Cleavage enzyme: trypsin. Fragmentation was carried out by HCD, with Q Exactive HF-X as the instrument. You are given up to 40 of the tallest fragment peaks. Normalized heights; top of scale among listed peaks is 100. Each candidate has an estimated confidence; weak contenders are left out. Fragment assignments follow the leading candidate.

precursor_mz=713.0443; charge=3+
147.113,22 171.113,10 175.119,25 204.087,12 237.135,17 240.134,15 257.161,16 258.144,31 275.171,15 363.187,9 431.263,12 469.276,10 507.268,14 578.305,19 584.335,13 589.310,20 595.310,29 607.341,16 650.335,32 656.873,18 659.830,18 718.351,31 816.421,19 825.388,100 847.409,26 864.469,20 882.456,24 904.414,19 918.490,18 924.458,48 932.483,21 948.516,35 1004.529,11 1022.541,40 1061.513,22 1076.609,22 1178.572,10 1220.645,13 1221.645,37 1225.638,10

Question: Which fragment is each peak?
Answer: 147.113 = y1; 237.135 = VH internal; 257.161 = y2-H2O; 258.144 = y2-NH3; 275.171 = y2; 431.263 = y4; 595.310 = b9++; 607.341 = y10++; 656.873 = y11++; 659.830 = b10++; 825.388 = b6; 882.456 = b14++; 924.458 = b7; 948.516 = y8; 1061.513 = b8; 1076.609 = y9

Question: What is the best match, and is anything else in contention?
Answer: {"LRNYYDVHKELFQGVQK": "99%"}

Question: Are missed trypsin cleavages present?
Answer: Missed cleavage count: 2; located after R2 and K9.